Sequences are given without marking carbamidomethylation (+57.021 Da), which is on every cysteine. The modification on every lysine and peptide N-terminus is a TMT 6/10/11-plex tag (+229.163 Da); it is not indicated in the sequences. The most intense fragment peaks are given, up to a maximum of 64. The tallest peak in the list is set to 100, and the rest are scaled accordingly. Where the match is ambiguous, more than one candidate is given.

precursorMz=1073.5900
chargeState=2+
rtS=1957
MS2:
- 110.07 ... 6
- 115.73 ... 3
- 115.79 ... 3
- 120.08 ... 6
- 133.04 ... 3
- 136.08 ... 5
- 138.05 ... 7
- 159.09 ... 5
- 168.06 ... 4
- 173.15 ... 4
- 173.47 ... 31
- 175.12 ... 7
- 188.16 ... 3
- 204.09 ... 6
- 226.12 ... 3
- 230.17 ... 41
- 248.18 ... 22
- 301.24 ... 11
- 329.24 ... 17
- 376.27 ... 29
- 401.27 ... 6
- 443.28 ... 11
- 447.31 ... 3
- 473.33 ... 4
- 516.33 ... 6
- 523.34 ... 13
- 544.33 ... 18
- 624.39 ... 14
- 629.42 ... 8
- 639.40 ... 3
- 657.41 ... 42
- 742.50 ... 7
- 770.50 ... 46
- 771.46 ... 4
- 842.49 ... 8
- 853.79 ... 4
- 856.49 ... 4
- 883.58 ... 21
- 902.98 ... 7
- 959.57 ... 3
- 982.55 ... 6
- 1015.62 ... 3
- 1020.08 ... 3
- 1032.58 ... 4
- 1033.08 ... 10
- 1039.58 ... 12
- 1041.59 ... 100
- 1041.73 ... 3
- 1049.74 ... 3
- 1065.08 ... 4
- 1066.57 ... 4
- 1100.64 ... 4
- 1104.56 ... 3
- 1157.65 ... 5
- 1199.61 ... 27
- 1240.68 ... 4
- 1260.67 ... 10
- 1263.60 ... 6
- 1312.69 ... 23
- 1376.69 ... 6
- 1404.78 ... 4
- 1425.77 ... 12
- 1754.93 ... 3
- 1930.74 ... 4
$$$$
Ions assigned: y1 +K (376.27) | y2 +F (523.34) | y3 +T (624.39) | y4 +F (771.46) | y5 +A (842.49) | y9 (1263.60) | y10 +I (1376.69) | b1 +V (329.24) | b2 +N (443.28) | b3 +T (544.33) | b4 +L (657.41) | b5 +I (770.50) | b6 +I (883.58) | b8 +CG (1100.64) | b9 +G (1157.65) | y7-CH4SO (982.55) | y8-CH4SO (1039.58) | y9-CH4SO (1199.61) | y10-CH4SO (1312.69) | y11-CH4SO (1425.77) | b4-H2O (639.40) | b10-CH4SO (1240.68) | a1 (301.24) | a3 (516.33) | a4 (629.42) | a5 (742.50) | prec-CH4SO^2+ (1041.59) | prec-NH3^2+ (1065.08) | Imm-F (120.08) | Imm-C(cam) (133.04) | intact tag (230.17)
Suggested sequence: VNTLIICGGM(ox)AFTFK
Confidence: high
PTMs: oxidation on M10; Theoretical neutral mass: 2145.1732 Da; Matched intensity: 73%; Cleavages seen: 13 of 14; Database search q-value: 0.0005; From protein: Phosphoglycerate kinase (CTHT_0037370, G0S7X8); Residues whose order the peaks leave open: C7-G8

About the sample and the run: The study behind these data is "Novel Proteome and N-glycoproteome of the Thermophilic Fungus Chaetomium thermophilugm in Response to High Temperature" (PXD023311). Taxon: Thermochaetoides thermophila. Conditions of this sample: strain: CGMCC 3.17990; material: mycelium; medium: CCM medium; time: 3 days growth; temperature: 30, 50 and 55 °C mixed in one TMT set; fraction: 18. The protease here was trypsin. Mass spectrometer: Q Exactive Plus. Fragmentation method: HCD.